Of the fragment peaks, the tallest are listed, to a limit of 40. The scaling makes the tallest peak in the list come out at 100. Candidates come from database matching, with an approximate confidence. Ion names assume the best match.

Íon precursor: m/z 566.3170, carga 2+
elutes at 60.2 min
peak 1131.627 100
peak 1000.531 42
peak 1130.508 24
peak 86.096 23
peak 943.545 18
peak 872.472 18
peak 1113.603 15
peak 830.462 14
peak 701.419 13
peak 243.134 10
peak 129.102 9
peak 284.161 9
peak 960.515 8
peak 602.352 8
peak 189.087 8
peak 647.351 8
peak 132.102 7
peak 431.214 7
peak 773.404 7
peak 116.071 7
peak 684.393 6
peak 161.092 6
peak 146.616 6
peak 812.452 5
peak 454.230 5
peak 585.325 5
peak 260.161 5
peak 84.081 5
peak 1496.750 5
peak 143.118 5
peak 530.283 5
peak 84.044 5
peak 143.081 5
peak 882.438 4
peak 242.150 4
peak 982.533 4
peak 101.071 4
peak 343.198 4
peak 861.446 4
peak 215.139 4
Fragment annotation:
84.044: imm E-H2O
84.081: imm K-NH3
86.096: imm L/I
101.071: imm Q
132.102: y1
161.092: a2
189.087: b2
215.139: int. TL
242.150: y2-H2O
243.134: y2-NH3
260.161: y2
284.161: b3-H2O
343.198: int. VKD
431.214: b4
530.283: b5
585.325: y5-NH3
602.352: y5
684.393: y6-NH3
701.419: y6
773.404: b7
812.452: y7-H2O
830.462: y7
872.472: b8
943.545: y8
1000.531: b9
1131.627: parent
Match: STLEVKDVQL (confidence 99%)
Modifications: none
Calculated mass: 1130.6183 Da
Precursor error: +1.0 ppm
Intensity explained: 76%
Cleavages seen: 7 of 9
From protein: Transcription initiation factor TFIID subunit 12 (TAF12, Q16514)
Residues: 109-118
Organism: Homo sapiens
Order not shown by the fragments: S1-T2, K6-D7

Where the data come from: Species sampled: Homo sapiens. The sample: run type: fraction series; strain: SK-N-MC expressing HLA-A*02:01; material: cells; health: Ewing sarcoma; treatment: untreated; extract: HLA class I peptides (bb7.2 immunoprecipitation); fraction: 10. Undigested sample; no protease applied. The peptides were measured on Orbitrap Fusion.